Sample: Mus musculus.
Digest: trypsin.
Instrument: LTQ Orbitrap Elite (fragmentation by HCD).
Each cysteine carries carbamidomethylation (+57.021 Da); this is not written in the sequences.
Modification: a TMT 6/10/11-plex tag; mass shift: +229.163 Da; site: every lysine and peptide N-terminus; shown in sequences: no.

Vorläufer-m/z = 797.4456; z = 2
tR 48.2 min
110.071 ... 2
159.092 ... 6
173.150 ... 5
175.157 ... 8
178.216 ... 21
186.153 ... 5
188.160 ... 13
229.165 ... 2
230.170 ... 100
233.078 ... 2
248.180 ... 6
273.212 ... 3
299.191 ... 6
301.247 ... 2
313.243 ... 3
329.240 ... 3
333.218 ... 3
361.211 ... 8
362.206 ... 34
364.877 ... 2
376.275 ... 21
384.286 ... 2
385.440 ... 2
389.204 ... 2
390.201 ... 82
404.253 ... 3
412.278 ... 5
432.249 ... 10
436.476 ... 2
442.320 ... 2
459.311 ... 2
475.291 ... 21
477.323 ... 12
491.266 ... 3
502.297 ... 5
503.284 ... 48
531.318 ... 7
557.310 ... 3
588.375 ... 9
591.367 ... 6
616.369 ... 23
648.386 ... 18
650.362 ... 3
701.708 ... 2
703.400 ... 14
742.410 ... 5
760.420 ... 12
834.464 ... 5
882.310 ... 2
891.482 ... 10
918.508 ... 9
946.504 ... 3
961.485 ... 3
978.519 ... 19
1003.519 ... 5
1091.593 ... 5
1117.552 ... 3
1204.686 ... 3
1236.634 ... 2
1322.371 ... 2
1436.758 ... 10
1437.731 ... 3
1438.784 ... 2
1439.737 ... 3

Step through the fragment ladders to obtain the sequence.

The precursor appears at m/z 797.4456 with charge 2+; its neutral mass is 1592.877 Da.

We read the y series from the C-terminus, starting from water plus a proton (19.018):
y1 376.275: +357.257 = K(+229.16)
y2 477.323: +101.048 = T
y3 591.367: +114.044 = N
y4 648.386: +57.019 = G
y5 834.464: +186.078 = W
y6 891.482: +57.018 = G
y7 978.519: +87.037 = S
y8 1091.593: +113.074 = L/I
y9 1204.686: +113.093 = L/I
How far from the last y ion to MH+? 389.20 = C(+57.02) with the terminal +229.16

b series from the N-terminal end, starting value H+ (1.007):
b1 390.201: +389.194 = C(+57.02) with the terminal +229.16
b2 503.284: +113.083 = L/I
b3 616.369: +113.085 = L/I
b4 703.400: +87.031 = S
b5 760.420: +57.020 = G
b6 946.504: +186.084 = W
b7 1003.519: +57.015 = G
b8 1117.552: +114.033 = N
What remains between the final b ion and the whole peptide (MH+, less water)? 458.32 = a gap (could be K(+229.16) + T, in either order)

The peptide comes out as CLISGWGNTK, calculated mass 1592.875 Da. The ladders do not distinguish L from I.

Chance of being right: 99%
Identified fragments: 376.275 (y1); 477.323 (y2); 591.367 (y3); 648.386 (y4); 834.464 (y5); 891.482 (y6); 978.519 (y7); 1091.593 (y8); 1204.686 (y9); 390.201 (b1); 503.284 (b2); 616.369 (b3); 703.400 (b4); 760.420 (b5); 946.504 (b6); 1003.519 (b7); 1117.552 (b8); 459.311 (y2-H2O); 961.485 (y7-NH3); 742.410 (b5-H2O); 362.206 (a1); 475.291 (a2); 588.375 (a3); 918.508 (a6); 159.092 (Imm-W); 230.170 (tag ion)